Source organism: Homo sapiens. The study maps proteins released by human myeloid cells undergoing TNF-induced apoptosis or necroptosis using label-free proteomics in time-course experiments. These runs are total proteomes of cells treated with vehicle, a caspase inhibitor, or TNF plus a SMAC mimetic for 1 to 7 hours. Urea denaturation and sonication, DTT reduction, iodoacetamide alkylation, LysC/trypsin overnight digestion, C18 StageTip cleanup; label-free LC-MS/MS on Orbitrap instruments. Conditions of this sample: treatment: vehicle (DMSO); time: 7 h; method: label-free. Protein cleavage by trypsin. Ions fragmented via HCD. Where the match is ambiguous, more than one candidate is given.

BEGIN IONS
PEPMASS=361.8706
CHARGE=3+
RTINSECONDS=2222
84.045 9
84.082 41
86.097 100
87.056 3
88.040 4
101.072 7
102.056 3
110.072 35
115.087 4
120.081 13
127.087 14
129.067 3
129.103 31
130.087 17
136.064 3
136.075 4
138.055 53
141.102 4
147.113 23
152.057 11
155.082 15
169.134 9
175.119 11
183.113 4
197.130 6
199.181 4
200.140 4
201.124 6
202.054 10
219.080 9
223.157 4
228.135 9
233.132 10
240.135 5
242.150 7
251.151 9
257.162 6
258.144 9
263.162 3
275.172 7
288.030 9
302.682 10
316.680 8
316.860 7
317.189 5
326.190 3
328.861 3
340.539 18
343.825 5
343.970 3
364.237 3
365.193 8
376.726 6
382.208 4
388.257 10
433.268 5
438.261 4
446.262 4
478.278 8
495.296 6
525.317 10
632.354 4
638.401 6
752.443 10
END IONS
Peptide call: AM[Oxidation]INLHIQK (near certain)
Theoretical neutral mass: 1082.5907 Da
Matched intensity: 60%
Source protein: CDGSH iron-sulfur domain-containing protein 1 (CISD1, Q9NZ45)
Position in protein: 43-51
Annotated peaks: 84.045 -> immonium Q-NH3; 84.082 -> immonium K-NH3; 86.097 -> immonium L/I; 87.056 -> immonium N; 101.072 -> immonium Q; 110.072 -> immonium H; 129.103 -> y1-H2O; 130.087 -> y1-NH3; 147.113 -> y1; 155.082 -> b2-CH4SO; 219.080 -> b2; 257.162 -> y2-H2O; 258.144 -> y2-NH3; 263.162 -> y4(2+); 275.172 -> y2; 340.539 -> parent-CH4SO(3+); 364.237 -> internal LHI; 365.193 -> internal NLH; 376.726 -> y6(2+); 382.208 -> b4-CH4SO; 388.257 -> y3; 433.268 -> y7(2+); 478.278 -> internal INLH; 495.296 -> b5-CH4SO; 525.317 -> y4; 632.354 -> b6-CH4SO; 638.401 -> y5; 752.443 -> y6